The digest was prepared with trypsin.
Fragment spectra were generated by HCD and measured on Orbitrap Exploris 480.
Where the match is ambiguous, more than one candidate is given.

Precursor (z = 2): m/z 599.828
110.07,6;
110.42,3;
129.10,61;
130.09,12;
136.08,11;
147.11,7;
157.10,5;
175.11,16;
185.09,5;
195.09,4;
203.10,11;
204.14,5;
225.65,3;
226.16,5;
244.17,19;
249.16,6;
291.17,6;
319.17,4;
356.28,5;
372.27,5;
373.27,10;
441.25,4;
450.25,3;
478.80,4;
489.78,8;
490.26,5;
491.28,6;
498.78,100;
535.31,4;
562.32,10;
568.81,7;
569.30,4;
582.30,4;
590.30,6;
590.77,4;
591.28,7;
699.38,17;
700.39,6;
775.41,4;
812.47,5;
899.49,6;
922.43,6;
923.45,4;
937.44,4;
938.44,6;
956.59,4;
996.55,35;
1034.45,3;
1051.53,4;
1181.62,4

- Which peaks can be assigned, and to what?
  Imm-H 110.07 | y1-H2O+ 129.10 | y1-NH3+ 130.09 | y1+ 147.11 | a2+ 175.11 | b2-H2O+ 185.09 | b2+ 203.10 | y2+ 204.14 | y3+ 291.17 | b6++ 319.17 | y9-H2O++ 441.25 | y9++ 450.25 | y10-H2O++ 489.78 | y10-NH3++ 490.26 | y5+ 491.28 | y10++ 498.78 | y6+ 562.32 | y7+ 699.38 | y8+ 812.47 | y9+ 899.49 | y10+ 996.55

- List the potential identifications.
  TTPSLHATVSGK
Conf.: 99%